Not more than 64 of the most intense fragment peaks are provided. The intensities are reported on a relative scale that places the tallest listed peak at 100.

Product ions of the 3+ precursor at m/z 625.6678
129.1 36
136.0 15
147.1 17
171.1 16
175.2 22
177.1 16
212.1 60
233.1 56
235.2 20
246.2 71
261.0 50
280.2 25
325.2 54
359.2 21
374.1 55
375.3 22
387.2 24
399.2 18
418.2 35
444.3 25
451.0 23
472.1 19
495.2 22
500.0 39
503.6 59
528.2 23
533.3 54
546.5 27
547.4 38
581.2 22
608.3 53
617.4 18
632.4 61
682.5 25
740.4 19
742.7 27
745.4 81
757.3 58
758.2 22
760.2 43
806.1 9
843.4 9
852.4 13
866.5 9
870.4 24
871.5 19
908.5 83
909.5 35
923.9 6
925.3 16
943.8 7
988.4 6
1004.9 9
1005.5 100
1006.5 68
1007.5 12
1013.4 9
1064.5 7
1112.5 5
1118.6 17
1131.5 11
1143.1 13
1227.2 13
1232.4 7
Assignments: y1 +K (147.1), y2 +V (246.2), y4 +GD (418.2), y5 +D (533.3), y6 +V (632.4), y7 +L (745.4), y8 +Y (908.5), y9 +P (1005.5), y9++ (503.6), y10 +L (1118.6), b2 +LG (171.1), b4 +LD (399.2), b7 +FPN (757.3), b8 +L (870.4), y1-H2O (129.1), y9-NH3 (988.4), b5-H2O (528.2), b7-NH3 (740.4), b8-H2O (852.4), b10-H2O (1112.5), immonium Y (136.0), b7 isotope (758.2), y8 isotope (909.5), y9 isotope (1006.5)
ID: LGLDFPNLPYLVDGDVK
Match confidence: very strong, 99%
Formula: C88H135N19O26; Calculated mass: 1873.9826 Da; Precursor error: -0.5 ppm; Bonds covered: 11 of 16; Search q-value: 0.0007

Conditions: Species sampled: Xenopus laevis. Recorded for this sample: material: egg extract; extract: biotinylated H3.3 N-terminal tail peptide pull-down, streptavidin beads. The enzyme used for digestion was trypsin. Acquired on Orbitrap Fusion with HCD. Expect fragment mass errors of up to 0.5 m/z.